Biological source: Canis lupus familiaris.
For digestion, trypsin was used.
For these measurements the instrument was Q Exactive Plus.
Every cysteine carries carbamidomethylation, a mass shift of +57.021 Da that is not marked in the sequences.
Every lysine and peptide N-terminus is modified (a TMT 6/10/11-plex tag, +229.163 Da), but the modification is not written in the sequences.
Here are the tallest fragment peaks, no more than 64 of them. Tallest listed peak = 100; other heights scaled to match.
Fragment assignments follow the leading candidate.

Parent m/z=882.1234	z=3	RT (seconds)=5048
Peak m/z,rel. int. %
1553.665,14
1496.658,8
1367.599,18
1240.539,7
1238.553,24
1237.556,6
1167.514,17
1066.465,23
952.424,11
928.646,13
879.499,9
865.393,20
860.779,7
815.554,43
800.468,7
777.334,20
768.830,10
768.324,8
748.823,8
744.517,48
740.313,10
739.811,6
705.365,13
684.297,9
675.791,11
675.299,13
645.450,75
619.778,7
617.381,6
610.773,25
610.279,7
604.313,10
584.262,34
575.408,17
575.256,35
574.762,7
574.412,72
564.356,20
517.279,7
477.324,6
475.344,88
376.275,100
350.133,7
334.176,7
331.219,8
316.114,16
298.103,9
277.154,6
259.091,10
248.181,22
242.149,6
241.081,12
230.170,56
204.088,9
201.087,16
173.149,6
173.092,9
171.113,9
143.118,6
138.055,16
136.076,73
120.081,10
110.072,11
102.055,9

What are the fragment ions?
* 376.275 = y1 +K
* 475.344 = y2 +V
* 574.412 = y3 +V
* 645.450 = y4 +A
* 744.517 = y5 +V
* 815.554 = y6 +A
* 928.646 = y7 +L
* 331.219 = b1 +T
* 517.279 = b3 +Q(deam)G
* 604.313 = b4 +S
* 705.365 = b5 +T
* 865.393 = b6 +C
* 952.424 = b7 +S
* 1066.465 = b8 +N
* 1167.514 = b9 +T
* 1238.553 = b10 +A
* 1367.599 = b11 +E
* 1553.665 = b13 +EG
* 143.118 = int(AV-CO)
* 171.113 = int(AV)
* 173.092 = int(TA)
* 201.087 = int(AE)
* 241.081 = int(EE-H2O)
* 242.149 = int(AVA)
* 259.091 = int(EE)
* 277.154 = int(YL)
* 298.103 = int(EEG-H2O)
* 316.114 = int(EEG)
* 334.176 = int(GYL)
* 350.133 = int(EGY)
* 102.055 = immonium E
* 136.076 = immonium Y
* 230.170 = whole tag

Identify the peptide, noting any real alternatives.
TQ(deam)GSTCSNTAEEGYLAVAVVK
ID confidence: near certain

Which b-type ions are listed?
b1, b3, b4, b5, b6, b7, b8, b9, b10, b11 and b13.

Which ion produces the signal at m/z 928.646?
The signal at m/z 928.646 corresponds to y7, namely the last 7 residues (LAVAVVK), charge 1+.

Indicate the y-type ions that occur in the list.
y1, y2, y3, y4, y5, y6 and y7.

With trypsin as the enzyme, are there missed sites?
There are none.